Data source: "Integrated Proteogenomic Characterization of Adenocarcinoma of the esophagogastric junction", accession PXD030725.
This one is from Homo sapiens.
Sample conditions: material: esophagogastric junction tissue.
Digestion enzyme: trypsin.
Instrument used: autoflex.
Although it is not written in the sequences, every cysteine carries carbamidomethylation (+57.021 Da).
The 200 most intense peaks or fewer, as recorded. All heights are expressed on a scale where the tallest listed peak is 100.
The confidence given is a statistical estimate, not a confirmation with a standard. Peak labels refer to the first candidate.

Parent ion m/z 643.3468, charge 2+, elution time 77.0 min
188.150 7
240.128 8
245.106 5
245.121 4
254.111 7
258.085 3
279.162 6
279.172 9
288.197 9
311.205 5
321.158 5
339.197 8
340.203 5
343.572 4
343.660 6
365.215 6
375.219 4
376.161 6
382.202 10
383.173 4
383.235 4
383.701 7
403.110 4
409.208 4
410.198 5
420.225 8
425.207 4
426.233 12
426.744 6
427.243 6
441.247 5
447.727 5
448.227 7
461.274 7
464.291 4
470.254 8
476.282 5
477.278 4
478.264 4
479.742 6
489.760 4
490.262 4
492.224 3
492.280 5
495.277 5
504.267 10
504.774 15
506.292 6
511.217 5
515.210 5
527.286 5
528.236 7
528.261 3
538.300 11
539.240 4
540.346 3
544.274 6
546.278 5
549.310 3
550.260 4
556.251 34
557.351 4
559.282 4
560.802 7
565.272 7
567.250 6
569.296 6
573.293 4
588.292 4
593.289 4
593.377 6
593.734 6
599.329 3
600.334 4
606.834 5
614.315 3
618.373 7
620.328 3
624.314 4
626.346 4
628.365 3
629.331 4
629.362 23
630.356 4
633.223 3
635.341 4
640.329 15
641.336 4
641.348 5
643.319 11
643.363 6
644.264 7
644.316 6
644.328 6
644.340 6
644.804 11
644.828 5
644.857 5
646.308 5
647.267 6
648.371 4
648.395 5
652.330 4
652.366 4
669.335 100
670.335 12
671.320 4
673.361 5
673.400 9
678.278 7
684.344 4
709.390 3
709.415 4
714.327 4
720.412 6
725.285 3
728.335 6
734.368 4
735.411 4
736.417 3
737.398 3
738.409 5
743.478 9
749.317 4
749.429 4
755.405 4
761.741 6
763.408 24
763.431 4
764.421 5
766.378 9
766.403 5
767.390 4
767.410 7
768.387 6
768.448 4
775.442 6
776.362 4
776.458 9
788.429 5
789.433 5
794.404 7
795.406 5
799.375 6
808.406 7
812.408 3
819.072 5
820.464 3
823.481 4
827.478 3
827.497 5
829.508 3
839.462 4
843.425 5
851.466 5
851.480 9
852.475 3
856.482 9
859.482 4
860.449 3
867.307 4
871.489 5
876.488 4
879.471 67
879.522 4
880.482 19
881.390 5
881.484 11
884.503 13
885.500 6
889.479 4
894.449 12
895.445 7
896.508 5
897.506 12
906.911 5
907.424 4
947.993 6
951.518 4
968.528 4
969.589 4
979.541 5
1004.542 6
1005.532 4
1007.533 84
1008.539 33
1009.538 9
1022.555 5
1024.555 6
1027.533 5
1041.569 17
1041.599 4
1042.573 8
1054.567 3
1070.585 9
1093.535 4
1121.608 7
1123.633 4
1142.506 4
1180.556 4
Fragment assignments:
- 279.172: y2
- 383.701: b7^2
- 504.267: b9^2
- 528.261: a5
- 556.251: b5
- 560.802: b10^2
- 600.334: y5-NH3
- 669.335: b6
- 670.335: b6+i
- 766.378: b7
- 851.480: a8
- 879.471: b8
- 880.482: b8+i
- 881.484: b8+2i
- 979.541: a9
- 1007.533: b9
- 1008.539: b9+i
- 1009.538: b9+2i
- 1024.555: y9-NH3
- 1041.569: y9
- 1042.573: y9+i
Suggested sequence: LMSSHLPIQIF
Confidence in the match: near certain
Other contenders: -
Formula: C60H96N14O15S
Theoretical neutral mass: 1284.6900 Da
Error: -8.5 ppm
Matched intensity: 32%
Bonds covered: 7 of 10
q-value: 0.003
Protein: Sulfotransferase 2B1 (SULT2B1, O00204)
Specificity: one end was not made by the enzyme